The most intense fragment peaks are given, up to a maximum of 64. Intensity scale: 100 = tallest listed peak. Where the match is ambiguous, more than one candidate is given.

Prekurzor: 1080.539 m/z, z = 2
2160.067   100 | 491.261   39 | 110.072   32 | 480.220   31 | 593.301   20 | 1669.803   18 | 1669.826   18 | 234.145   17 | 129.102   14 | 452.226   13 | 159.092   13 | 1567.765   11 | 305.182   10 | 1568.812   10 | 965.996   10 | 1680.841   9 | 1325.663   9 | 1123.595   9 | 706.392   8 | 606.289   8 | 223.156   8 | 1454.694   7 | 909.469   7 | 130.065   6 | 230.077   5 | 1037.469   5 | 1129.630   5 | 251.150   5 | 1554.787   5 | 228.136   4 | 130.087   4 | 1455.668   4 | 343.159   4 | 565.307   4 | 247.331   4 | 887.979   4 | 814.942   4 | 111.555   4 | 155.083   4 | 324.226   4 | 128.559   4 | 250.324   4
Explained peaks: 110.072 [imm(H)]; 129.102 [y1-H2O]; 130.087 [y1-NH3]; 159.092 [imm(W)]; 223.156 [internal LH-CO]; 230.077 [b2]; 234.145 [y2]; 251.150 [internal LH]; 305.182 [y3]; 343.159 [b3]; 452.226 [a4]; 480.220 [b4]; 491.261 [y4]; 565.307 [a5]; 593.301 [b5]; 606.289 [y5]; 706.392 [b6]; 909.469 [y15 2+]; 965.996 [y16 2+]; 1123.595 [y9]; 1325.663 [y11]; 1454.694 [y12]; 1554.787 [b13]; 1567.765 [y13]; 1669.826 [b14]; 1680.841 [y14]; 2160.067 [precursor]
Sequences that fit:
1. NDLHLLESDRTLFDWASK | confident
Formula: C96H146N26O31
Calculated monoisotopic mass: 2159.0647 Da
Share of listed intensity explained: 83%
Cleavages seen: 11 of 17
Protein: Putative NAD(P)H nitroreductase YfkO (yfkO, O34475)
Neutral mass: 2159.063 Da

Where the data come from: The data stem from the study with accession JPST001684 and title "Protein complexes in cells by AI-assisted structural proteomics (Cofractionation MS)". The sample originates from Bacillus subtilis subsp. subtilis str. 168. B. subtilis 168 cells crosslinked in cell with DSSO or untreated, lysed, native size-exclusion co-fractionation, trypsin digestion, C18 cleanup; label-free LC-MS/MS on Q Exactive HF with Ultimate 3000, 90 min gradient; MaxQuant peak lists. Sample conditions: strain: 168. The peptides come from proteins digested with trypsin.